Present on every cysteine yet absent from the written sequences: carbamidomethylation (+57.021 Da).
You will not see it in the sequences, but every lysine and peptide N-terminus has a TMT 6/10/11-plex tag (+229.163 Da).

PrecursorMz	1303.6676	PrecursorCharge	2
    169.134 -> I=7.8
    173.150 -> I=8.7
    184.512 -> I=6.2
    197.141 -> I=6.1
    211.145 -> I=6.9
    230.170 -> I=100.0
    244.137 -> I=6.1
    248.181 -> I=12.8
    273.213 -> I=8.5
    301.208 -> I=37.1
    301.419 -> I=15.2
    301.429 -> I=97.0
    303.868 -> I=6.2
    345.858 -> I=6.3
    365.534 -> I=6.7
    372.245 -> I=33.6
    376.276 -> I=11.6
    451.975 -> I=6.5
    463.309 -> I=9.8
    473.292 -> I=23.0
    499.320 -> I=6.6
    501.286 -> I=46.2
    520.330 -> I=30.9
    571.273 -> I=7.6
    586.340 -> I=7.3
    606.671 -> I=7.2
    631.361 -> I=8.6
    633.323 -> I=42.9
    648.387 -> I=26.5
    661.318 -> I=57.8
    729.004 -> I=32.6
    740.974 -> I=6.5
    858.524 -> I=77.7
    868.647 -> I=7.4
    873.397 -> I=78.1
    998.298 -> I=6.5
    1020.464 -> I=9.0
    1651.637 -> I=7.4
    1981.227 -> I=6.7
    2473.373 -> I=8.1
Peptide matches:
1. AAECPDFPVSSAEGTPIQGSK - 99%
Molecular formula: C107[13C]8H182N26[15N]2O38S
Theoretical neutral mass: 2605.3100 Da
Precursor mass error: +4.1 ppm
Share of listed intensity explained: 69%
Bonds covered: 11 of 20
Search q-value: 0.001
Residues whose order the peaks leave open: P5-D6, P8-T15, P16-I17
Marked peaks: 230.170 (whole tag) | 873.397 (b6) | 858.524 (y6) | 661.318 (b4) | 501.286 (b3) | 633.323 (a4) | 301.208 (b1) | 372.245 (b2) | 520.330 (y3) | 648.387 (y4) | 473.292 (a3) | 376.276 (y1) | 463.309 (y2) | 1020.464 (b7) | 631.361 (y4-NH3) | 273.213 (a1) | 571.273 (PVSSAE internal) | 211.145 (PI internal)

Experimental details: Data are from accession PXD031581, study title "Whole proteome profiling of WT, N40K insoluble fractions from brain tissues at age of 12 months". The sample originates from Mus musculus. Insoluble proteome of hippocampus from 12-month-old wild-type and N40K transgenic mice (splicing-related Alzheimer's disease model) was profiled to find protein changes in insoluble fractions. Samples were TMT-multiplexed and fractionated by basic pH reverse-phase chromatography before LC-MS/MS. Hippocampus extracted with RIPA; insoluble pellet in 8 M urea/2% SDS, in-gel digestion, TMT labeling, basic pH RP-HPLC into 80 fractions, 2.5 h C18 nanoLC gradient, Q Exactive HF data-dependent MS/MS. Conditions of this sample: run type: fraction series; material: hippocampus; time: 12 months of age; extract: RIPA-insoluble fraction (8 M urea, 2% SDS); tmt mix: wild type and N40K transgenic; fraction: 32. Proteins were proteolysed with trypsin. Acquired on Q Exactive HF with HCD.